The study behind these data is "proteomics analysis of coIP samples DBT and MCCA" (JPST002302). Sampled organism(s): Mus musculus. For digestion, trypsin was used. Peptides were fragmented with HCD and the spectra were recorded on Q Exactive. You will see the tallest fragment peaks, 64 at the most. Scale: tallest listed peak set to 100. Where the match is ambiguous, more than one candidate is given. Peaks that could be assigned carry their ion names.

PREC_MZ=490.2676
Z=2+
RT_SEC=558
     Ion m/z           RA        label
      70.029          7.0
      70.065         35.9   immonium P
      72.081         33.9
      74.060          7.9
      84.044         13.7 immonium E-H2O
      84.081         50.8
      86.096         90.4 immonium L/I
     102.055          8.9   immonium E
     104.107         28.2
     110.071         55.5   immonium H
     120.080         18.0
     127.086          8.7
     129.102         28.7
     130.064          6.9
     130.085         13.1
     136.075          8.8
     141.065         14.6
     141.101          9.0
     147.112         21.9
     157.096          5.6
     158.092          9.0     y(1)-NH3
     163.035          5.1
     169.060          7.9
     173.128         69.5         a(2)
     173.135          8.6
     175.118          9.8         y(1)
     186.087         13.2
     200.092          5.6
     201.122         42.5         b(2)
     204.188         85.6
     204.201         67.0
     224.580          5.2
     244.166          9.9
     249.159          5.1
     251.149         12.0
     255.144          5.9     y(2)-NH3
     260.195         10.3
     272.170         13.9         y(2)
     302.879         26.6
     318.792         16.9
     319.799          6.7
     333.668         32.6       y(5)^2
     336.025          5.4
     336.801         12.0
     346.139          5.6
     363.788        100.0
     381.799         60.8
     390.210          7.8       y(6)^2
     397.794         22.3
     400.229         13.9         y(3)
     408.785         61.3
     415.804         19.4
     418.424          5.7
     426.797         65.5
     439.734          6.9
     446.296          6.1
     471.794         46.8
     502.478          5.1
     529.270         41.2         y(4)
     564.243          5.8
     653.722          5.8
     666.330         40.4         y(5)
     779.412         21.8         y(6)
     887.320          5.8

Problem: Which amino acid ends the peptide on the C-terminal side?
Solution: The residue is arginine (R).

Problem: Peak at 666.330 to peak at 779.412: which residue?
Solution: The distance between the peaks is 113.082, which fits the residue mass of leucine or isoleucine (L/I), 113.084.

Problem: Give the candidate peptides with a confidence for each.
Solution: SLLHEQPR
Confidence: high, 99%

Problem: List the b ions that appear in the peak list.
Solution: b2.

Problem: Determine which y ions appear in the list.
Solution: y1, y2, y3, y4, y5 and y6.

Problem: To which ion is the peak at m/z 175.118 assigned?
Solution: The annotation at m/z 175.118 is y(1), which stands for the last residue (R), charge 1+.

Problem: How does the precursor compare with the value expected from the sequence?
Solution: The error is -4.1 ppm relative to the theoretical m/z of 490.2696.